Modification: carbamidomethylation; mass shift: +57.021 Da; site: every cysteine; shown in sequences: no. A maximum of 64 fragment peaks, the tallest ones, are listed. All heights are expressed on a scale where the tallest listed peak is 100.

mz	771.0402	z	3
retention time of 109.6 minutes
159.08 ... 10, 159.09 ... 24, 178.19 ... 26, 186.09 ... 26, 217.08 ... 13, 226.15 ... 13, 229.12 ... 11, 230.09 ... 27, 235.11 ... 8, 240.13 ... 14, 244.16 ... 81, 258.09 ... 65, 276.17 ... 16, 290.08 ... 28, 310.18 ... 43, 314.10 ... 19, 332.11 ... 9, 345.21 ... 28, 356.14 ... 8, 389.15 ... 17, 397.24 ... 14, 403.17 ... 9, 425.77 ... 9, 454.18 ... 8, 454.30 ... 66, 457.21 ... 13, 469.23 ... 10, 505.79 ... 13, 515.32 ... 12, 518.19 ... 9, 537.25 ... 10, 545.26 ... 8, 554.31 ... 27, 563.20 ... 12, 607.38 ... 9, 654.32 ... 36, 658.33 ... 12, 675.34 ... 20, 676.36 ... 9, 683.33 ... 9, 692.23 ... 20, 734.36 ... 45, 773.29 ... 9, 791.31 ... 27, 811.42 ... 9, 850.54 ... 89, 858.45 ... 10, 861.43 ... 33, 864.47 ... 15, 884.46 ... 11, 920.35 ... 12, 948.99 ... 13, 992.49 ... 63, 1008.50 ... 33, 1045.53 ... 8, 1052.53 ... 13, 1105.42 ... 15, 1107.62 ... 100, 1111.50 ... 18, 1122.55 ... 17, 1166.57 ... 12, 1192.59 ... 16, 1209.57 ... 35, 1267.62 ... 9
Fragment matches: 244.16 y2+; 454.30 y4+; 850.54 y8+; 425.77 y8++; 505.79 y9++; 1107.62 y10+; 554.31 y10++; 290.08 b2+; 403.17 b3+; 563.20 b4+; 692.23 b5+; 791.31 b6+; 920.35 b7+; 1105.42 b9+; 226.15 y2-H2O+; 773.29 b6-H2O+; 389.15 internal CEV; 397.24 internal PSLV; 607.38 internal PSLVPL; 654.32 internal PCPSLV
Putative IDs:
  ECICEVEGQVPCPSLVPLPK	very high, 99%
Mods: only the fixed ones; Theoretical neutral mass: 2310.1058 Da; Precursor mass error: -3.0 ppm; Share of listed intensity explained: 42%; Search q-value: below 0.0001; Source protein: Small ribosomal subunit protein mS25 (MRPS25, P82663); Location: 138-157; Organism: Homo sapiens; Neutral mass: 2310.099 Da; Residues whose order the peaks leave open: E1-C2, G8-Q9, P13-V16, P17-L18, P19-K20

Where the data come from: Taxonomy: Homo sapiens. Conditions of this sample: material: retinal pigment epithelium, organelle-enriched fraction; clinical group: early AMD (Minnesota Grading System stage 2). Proteins were proteolysed with trypsin. Instrument used: Orbitrap Fusion Lumos.